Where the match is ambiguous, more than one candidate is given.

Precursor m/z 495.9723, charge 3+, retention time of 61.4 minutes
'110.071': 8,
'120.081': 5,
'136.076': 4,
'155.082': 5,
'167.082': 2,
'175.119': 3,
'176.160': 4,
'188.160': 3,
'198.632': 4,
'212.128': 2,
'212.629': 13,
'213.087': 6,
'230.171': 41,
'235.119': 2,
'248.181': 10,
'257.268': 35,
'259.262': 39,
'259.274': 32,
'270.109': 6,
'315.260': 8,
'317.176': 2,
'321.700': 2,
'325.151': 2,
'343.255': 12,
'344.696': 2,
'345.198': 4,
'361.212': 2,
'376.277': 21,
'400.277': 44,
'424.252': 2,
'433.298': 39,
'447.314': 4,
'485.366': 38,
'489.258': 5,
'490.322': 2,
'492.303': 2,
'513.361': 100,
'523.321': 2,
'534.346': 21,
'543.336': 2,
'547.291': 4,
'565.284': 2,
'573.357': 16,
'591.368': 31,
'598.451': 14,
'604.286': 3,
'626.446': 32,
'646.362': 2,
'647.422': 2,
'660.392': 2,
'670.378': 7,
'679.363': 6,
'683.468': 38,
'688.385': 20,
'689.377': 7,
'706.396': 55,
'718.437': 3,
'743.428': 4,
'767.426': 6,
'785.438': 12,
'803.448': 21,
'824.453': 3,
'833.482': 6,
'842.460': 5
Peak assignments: int. GP = 155.082 | int. PN[Deamidated] = 213.087 | tag ion = 230.171 | int. GPN[Deamidated] = 270.109 | a1 = 315.260 | b1 = 343.255 | y5-H2O^2+ = 344.696 | y1 = 376.277 | b2 = 400.277 | y2 = 433.298 | a3 = 485.366 | b3 = 513.361 | y3 = 534.346 | y4-H2O = 573.357 | y4 = 591.368 | a4 = 598.451 | b4 = 626.446 | b5 = 683.468 | y5-H2O = 688.385 | y5 = 706.396 | y6-H2O = 785.438 | y6 = 803.448 | y7-H2O = 842.460
Shortlist: {"[TMT6plex]-IGLIGPN[Deamidated]GTGK[TMT6plex]": "confident, 99%"}
Mods: a TMT 6/10/11-plex tag on the N-terminus, deamidation on N7 and a TMT 6/10/11-plex tag on K11 | Elemental formula: C61[13C]8H118N14[15N]2O19 | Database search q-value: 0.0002 | Source protein: Uncharacterized ABC transporter ATP-binding protein YfmR (yfmR, O06476) | Residues: 32-42 | Protein's organism: Bacillus subtilis | Order not fixed by the main ion series: none

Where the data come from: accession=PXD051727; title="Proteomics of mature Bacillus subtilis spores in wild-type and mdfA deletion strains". Organism: Bacillus subtilis PY79. The sample: strain: PY79; material: mature spores; extract: high pH reversed-phase peptide fraction; fraction: 6. Proteins were digested with trypsin. Spectrometer: Orbitrap Fusion.